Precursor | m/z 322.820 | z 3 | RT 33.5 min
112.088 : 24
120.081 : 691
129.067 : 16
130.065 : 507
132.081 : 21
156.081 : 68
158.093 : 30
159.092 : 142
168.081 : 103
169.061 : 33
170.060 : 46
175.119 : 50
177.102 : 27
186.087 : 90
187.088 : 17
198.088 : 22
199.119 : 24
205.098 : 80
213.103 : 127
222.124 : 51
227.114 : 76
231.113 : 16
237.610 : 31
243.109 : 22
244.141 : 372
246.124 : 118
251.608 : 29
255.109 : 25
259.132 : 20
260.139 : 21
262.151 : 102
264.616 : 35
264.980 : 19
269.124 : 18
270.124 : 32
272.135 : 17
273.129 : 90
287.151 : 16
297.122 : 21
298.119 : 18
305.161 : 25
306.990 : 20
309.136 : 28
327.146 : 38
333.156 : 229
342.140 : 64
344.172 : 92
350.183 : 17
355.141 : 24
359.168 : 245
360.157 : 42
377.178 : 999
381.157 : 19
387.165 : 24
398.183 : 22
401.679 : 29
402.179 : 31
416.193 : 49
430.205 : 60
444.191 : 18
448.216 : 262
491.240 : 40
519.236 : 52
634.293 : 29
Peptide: FGQWADSR, secure, 99%
PTMs: none | Calculated monoisotopic mass: 965.4355 Da | Observed mass: 965.438 Da | Order not fixed by the main ion series: F1-G2
Peak annotations:
112.088 : 24 R-NH3 immonium
120.081 : 691 F immonium
129.067 : 16 unknown
130.065 : 507 unknown
132.081 : 21 unknown
156.081 : 68 unknown
158.093 : 30 y1-NH3+
159.092 : 142 W immonium
168.081 : 103 unknown
169.061 : 33 unknown
170.060 : 46 unknown
175.119 : 50 y1+
177.102 : 27 a2+
186.087 : 90 int(GQ)
187.088 : 17 b2-H2O+
198.088 : 22 unknown
199.119 : 24 unknown
205.098 : 80 b2+
213.103 : 127 unknown
222.124 : 51 unknown
227.114 : 76 unknown
231.113 : 16 unknown
237.610 : 31 unknown
243.109 : 22 unknown
244.141 : 372 y2-H2O+
246.124 : 118 unknown
251.608 : 29 unknown
255.109 : 25 unknown
259.132 : 20 unknown
260.139 : 21 unknown
262.151 : 102 y2+
264.616 : 35 unknown
264.980 : 19 unknown
269.124 : 18 unknown
270.124 : 32 unknown
272.135 : 17 unknown
273.129 : 90 unknown
287.151 : 16 unknown
297.122 : 21 unknown
298.119 : 18 unknown
305.161 : 25 a3+
306.990 : 20 unknown
309.136 : 28 y5-NH3++
327.146 : 38 unknown
333.156 : 229 b3+
342.140 : 64 unknown
344.172 : 92 unknown
350.183 : 17 unknown
355.141 : 24 unknown
359.168 : 245 y3-H2O+
360.157 : 42 unknown
377.178 : 999 y3+
381.157 : 19 unknown
387.165 : 24 unknown
398.183 : 22 unknown
401.679 : 29 y7-NH3++
402.179 : 31 unknown
416.193 : 49 unknown
430.205 : 60 y4-H2O+
444.191 : 18 unknown
448.216 : 262 y4+
491.240 : 40 a4+
519.236 : 52 b4+
634.293 : 29 y5+

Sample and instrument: Source organism: Homo sapiens. Proteins were proteolysed with trypsin. Which fragmentation method? HCD.